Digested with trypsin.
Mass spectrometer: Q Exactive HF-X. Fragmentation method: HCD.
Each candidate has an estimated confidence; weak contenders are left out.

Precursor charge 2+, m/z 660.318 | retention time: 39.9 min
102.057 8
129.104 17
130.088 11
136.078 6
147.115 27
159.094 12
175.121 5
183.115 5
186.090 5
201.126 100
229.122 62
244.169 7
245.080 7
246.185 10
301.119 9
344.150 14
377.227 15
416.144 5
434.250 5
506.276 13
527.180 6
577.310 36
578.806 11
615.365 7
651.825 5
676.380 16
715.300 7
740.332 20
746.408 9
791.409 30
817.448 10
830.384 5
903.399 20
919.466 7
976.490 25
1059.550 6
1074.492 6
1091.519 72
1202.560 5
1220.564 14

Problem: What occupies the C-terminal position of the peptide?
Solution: The residue is lysine (K).

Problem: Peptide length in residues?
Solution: Number of residues: 12.

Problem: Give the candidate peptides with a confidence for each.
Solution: VEDGQDVAEMVK [almost certain, 99%]

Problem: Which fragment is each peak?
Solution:
147.115: y1
246.185: y2
377.227: y3
506.276: y4
577.310: y5
676.380: y6
791.409: y7
919.466: y8
976.490: y9
1091.519: y10
1220.564: y11
229.122: b2
344.150: b3
129.104: y1-H2O
130.088: y1-NH3
1074.492: y10-NH3
1202.560: y11-H2O
201.126: a2
186.090: int. GQ
245.080: int. ED
301.119: int. DGQ
416.144: int. DGQD
102.057: E immonium
Looks chimeric with: YPNQAMAQLAGR (2+, m/z 660.34): y1 175.121, y6 615.365, y7 746.408, y8 817.448, y10 1059.550